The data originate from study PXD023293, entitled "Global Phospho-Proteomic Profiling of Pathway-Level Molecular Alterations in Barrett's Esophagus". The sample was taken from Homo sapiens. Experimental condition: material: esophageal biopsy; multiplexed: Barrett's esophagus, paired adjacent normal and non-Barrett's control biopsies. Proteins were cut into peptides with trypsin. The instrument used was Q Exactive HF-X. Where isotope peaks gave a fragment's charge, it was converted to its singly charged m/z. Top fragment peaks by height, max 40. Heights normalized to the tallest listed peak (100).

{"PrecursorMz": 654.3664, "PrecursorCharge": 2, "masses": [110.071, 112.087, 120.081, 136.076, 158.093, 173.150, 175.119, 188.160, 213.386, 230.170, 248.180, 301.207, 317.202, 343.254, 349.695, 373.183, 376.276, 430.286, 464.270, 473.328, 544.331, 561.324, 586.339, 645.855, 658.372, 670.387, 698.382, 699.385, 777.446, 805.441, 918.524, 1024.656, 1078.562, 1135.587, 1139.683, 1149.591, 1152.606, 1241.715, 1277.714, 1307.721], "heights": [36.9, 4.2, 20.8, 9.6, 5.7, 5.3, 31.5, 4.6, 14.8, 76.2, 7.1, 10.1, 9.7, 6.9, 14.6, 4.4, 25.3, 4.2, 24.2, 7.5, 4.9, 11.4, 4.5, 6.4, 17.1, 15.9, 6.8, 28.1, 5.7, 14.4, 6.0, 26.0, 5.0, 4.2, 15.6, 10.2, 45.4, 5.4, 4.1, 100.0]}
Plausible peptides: {"[+229.1629]-SLNNFISQR": "confident"}
Mods: a TMT 6/10/11-plex tag on the N-terminus; Theoretical neutral mass: 1306.7196 Da; Precursor error: -1.1 ppm; Bonds covered: 7 of 8; Species: Homo sapiens
Interpreted peaks: 112.087 immonium R-NH3, 120.081 immonium F, 158.093 y_1-NH3, 175.119 y_1, 230.170 cleaved tag, 317.202 b_1, 373.183 y_3-NH3, 430.286 b_2, 544.331 b_3, 645.855 precursor-NH3++, 658.372 b_4, 777.446 a_5, 805.441 b_5, 918.524 b_6, 1307.721 precursor